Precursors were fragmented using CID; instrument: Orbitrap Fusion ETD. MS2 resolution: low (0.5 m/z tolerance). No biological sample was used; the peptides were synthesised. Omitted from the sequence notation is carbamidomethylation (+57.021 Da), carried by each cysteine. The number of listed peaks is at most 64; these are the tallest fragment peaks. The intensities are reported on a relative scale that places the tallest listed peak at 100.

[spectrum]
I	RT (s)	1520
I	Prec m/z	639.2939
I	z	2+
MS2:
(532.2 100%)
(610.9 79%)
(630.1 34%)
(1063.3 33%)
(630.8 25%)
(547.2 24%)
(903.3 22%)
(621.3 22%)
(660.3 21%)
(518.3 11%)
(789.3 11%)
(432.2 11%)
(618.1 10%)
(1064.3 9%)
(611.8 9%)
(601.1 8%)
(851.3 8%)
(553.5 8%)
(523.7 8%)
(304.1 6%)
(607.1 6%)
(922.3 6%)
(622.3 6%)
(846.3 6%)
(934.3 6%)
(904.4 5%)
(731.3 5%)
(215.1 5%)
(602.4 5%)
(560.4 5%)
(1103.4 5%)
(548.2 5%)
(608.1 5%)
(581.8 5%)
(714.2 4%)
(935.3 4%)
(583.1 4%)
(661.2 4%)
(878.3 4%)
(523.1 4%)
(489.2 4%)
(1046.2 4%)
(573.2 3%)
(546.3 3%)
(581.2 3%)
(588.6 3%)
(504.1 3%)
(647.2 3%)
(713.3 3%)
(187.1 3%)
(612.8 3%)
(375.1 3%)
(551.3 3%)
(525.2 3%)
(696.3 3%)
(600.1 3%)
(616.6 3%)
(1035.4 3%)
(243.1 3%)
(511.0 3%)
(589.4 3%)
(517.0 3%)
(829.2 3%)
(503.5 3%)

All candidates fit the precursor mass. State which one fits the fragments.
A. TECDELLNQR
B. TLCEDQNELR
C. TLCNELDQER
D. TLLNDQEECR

Option C. Ion matches (b and y): 2 for A, 8 for B, 16 for C and 5 for D.

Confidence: 0.99
Fragment matches:
187.1 → a2
215.1 → b2
304.1 → y2
375.1 → b3
432.2 → y3
489.2 → b4
532.2 → y8++
547.2 → y4
548.2 → y4 13C
600.1 → b5-H2O
601.1 → b5-NH3
618.1 → b5
630.1 → prec-H2O++
660.3 → y5
661.2 → y5 13C
713.3 → b6-H2O
714.2 → b6-NH3
731.3 → b6
789.3 → y6
829.2 → b7-NH3
846.3 → b7
903.3 → y7
904.4 → y7 13C
1063.3 → y8
1064.3 → y8 13C
1103.4 → b9